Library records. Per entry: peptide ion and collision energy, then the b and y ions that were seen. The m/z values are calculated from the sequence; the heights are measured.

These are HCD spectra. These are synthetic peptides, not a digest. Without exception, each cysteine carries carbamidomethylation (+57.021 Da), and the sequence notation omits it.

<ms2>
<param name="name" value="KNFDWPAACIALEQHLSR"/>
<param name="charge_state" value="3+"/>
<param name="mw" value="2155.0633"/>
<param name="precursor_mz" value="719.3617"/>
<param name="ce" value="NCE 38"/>
<mzs>175.119 256.651 262.151 375.235 390.214 441.743 505.241 512.294 640.353 691.320 769.395 859.410 882.479 930.447 953.516 1066.600 1090.477 1226.631 1297.668</mzs>
<intensities>57 4 19 19 5 4 14 30 52 38 62 19 66 26 100 23 16 22 12</intensities>
<ann>"y1+" "y4++" "y2+" "y3+" "b3+" "y7++" "b4+" "y4+" "y5+" "b5+" "y6+" "b7+" "y7+" "b8+" "y8+" "y9+" "b9+" "y10+" "y11+"</ann>
</ms2>

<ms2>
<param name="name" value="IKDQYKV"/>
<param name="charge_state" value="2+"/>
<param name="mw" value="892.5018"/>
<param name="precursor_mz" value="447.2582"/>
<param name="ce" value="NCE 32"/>
<mzs>118.086 242.186 246.181 357.213 388.719 390.716 409.245 485.272 537.303 648.335 652.330 776.430 780.425</mzs>
<intensities>19 17 51 11 5 69 31 7 19 11 100 7 91</intensities>
<ann>"y1+" "b2+" "y2+" "b3+" "b6++" "y6++" "y3+" "b4+" "y4+" "b5+" "y5+" "b6+" "y6+"</ann>
</ms2>

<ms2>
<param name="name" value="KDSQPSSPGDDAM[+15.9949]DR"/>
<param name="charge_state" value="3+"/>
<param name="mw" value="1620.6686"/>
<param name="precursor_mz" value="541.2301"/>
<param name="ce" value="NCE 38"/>
<mzs>175.119 230.114 244.129 254.613 278.640 290.146 322.156 331.161 414.198 437.181 446.677 459.220 490.193 508.218 556.273 582.235 623.245 643.305 730.337 738.272 795.294 892.346 979.379 1066.411</mzs>
<intensities>44 3 17 2 2 13 3 16 3 17 100 55 9 44 6 2 40 12 36 29 93 47 9 3</intensities>
<ann>"y1+" "b4++" "b2+" "y4++" "b5++" "y2+" "b6++" "b3+" "b8++" "y3+" "y8++" "b4+" "y9++" "y4+" "b5+" "y11++" "y5+" "b6+" "b7+" "y6+" "y7+" "y8+" "y9+" "y10+"</ann>
</ms2>